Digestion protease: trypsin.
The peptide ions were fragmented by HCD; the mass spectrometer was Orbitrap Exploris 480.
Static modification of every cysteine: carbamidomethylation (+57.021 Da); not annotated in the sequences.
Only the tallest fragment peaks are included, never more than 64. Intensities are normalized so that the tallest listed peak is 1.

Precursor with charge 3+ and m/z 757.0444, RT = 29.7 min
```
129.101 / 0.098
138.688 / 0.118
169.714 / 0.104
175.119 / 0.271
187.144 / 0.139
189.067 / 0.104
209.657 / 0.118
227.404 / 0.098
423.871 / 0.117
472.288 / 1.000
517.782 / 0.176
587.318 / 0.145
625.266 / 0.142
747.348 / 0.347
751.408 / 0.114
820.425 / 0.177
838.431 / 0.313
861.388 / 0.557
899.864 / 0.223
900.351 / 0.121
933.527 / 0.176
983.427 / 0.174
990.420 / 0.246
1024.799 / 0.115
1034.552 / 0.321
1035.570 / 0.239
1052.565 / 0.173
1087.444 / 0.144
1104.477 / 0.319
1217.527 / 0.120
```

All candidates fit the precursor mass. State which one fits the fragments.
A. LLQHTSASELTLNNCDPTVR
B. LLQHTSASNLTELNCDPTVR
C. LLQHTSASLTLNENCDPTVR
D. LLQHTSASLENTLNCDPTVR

Answer: C
How many b and y ions does each candidate match? 7 for A, 7 for B, 10 for C and 7 for D.

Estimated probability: 0.99
Annotation:
y1 175.119
y4 472.288
b10-H2O++ 517.782
y5 587.318
y6 747.348
b7 751.408
b8-H2O 820.425
b8 838.431
y7 861.388
b9-H2O 933.527
y8 990.420
b10-H2O 1034.552
b10 1052.565
y9-NH3 1087.444
y9 1104.477